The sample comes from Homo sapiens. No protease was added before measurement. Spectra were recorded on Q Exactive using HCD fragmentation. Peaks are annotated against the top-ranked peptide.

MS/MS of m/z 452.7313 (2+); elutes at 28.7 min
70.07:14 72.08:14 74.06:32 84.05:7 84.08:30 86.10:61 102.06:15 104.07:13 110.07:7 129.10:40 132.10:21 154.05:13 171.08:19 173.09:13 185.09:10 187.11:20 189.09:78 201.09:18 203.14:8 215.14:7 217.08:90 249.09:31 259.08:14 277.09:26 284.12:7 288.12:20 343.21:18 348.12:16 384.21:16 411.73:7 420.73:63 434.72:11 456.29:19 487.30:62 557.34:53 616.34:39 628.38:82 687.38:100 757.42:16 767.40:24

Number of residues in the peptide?
Residues: 8.

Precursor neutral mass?
First m/z − 1.00728, then × 2: 903.448 Da.

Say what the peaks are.
132.10 y1+ +L | 557.34 y5+ | 628.38 y6+ +A | 757.42 y7+ +E | 277.09 b2+ +M(ox)E | 348.12 b3+ +A | 215.14 y2-H2O+ | 259.08 b2-H2O+ | 284.12 b3-CH4SO+ | 249.09 a2+ | 420.73 parent-CH4SO++ | 70.07 P immonium | 74.06 T immonium | 84.05 E-H2O immonium | 86.10 L/I immonium | 102.06 E immonium

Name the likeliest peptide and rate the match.
M(ox)EAAPRTL
Probability: 0.98

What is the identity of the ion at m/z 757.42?
m/z 757.42 is y7+: the last 7 residues (EAAPRTL), charge 1+.

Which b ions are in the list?
b2 and b3.

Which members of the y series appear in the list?
y1, y5, y6 and y7.

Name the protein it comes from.
T-box transcription factor TBX6 (TBX6, O95947), residues 53 to 60.